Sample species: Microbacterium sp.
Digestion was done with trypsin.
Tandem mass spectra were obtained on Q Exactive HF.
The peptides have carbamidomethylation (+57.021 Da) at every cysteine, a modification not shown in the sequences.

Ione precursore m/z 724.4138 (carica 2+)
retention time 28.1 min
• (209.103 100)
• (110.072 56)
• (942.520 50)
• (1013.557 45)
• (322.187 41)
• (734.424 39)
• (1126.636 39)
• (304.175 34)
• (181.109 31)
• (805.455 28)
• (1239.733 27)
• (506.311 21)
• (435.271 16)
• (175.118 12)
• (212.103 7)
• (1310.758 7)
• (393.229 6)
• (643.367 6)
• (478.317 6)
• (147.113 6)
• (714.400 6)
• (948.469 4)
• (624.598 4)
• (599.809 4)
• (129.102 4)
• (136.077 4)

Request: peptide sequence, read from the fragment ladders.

In neutral form, the 2+ precursor at m/z 724.4138 has a mass of 1446.813 Da.

Stepping through the y ions from the C-terminus, beginning from water plus a proton (19.018):
y1 175.118: +156.100 = R
y? 734.424: +559.306 = residues left unassigned
y? 805.455: +71.031 = A
y? 942.520: +137.065 = H
y? 1013.557: +71.037 = A
y? 1126.636: +113.079 = L/I
y? 1239.733: +113.097 = L/I
y? 1310.758: +71.025 = A
Delta mass, final y ion to intact peptide (MH+): 137.06 = H

Reading the b ions from the N-terminus, with a proton (1.007) as the start:
b2 209.103: +208.096 = a gap that may be A + H (this step gives no order)
b3 322.187: +113.084 = L/I
b4 435.271: +113.084 = L/I
b5 506.311: +71.040 = A
b6 643.367: +137.056 = H
b7 714.400: +71.033 = A

These singly charged ions give only part of the sequence: HALLAHA[559.306]R. Mass does not tell L from I, so L stands for either.

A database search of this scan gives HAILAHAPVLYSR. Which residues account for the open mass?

PVLYS accounts for the 559.306 gap (calc. 559.301).
The whole peptide comes to 1446.810 Da, against 1446.813 measured.

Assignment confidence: firm, 99%
Annotated peaks:
b2: 209.103
immonium H: 110.072
y8: 942.520
y9: 1013.557
b3: 322.187
y6: 734.424
y10: 1126.636
b3-H2O: 304.175
a2: 181.109
y7: 805.455
y11: 1239.733
b5: 506.311
b4: 435.271
y1: 175.118
y12: 1310.758
b6: 643.367
a5: 478.317
b7: 714.400
immonium Y: 136.077